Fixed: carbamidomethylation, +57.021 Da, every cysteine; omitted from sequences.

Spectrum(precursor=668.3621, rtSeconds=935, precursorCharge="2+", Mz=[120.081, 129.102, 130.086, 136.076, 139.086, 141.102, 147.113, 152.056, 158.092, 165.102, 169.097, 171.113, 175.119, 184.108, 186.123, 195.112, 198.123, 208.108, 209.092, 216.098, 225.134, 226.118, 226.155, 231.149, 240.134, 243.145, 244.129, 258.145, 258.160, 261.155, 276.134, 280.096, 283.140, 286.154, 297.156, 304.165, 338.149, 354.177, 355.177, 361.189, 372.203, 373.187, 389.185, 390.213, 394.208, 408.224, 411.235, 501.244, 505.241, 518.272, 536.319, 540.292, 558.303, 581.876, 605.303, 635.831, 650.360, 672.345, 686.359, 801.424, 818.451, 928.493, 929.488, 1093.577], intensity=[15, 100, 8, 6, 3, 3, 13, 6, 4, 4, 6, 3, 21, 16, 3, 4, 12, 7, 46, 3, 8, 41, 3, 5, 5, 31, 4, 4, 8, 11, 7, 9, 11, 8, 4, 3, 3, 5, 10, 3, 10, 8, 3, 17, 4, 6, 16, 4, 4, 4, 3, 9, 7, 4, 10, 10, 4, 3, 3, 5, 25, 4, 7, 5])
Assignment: NKFQPANKFNK (very strong)
Mods: none
Elemental formula: C61H94N18O16
Monoisotopic mass: 1334.7095 Da
Precursor mass error: +0.1 ppm
Cleavages seen: 8 of 10
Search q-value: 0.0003
Protein: Pumilio homolog 3 (PUM3, Q15397)
Position in protein: 80-90
Species: Homo sapiens
Measured neutral mass: 1334.710 Da
Assignments: {"y1-H2O": 129.102, "b2-NH3": 226.118, "b2": 243.145, "y7": 818.451, "b3": 390.213, "internal PANK": 411.235, "F immonium": 120.081, "y1": 147.113, "internal PAN": 283.140, "y2": 261.155, "b3-H2O": 372.203, "b3-NH3": 373.187, "y1-NH3": 130.086, "b2-H2O": 225.134, "internal PANKF": 558.303, "y8-NH3": 929.488, "y3": 408.224, "y7-NH3": 801.424, "y9": 1093.577, "b8": 928.493, "b4-NH3": 501.244, "b4": 518.272, "y2-NH3": 244.129, "y5": 650.360, "internal QPA": 297.156, "b6": 686.359, "internal PANKFN": 672.345, "y4": 536.319}

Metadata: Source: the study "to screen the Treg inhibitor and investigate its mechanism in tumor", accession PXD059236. Taxonomy: Homo sapiens. The sample: strain: HEK293T expressing RUNX1-Clu-Myc; genotype: overexpression of RUNX1-Clu-Myc; treatment: MG132 then Lanatoside C; dose: MG132 5 µM; time: MG132 1 h, then Lanatoside C 6 h. Protein digestion was performed with trypsin. Spectra were acquired by HCD fragmentation; the instrument was Orbitrap Fusion Lumos.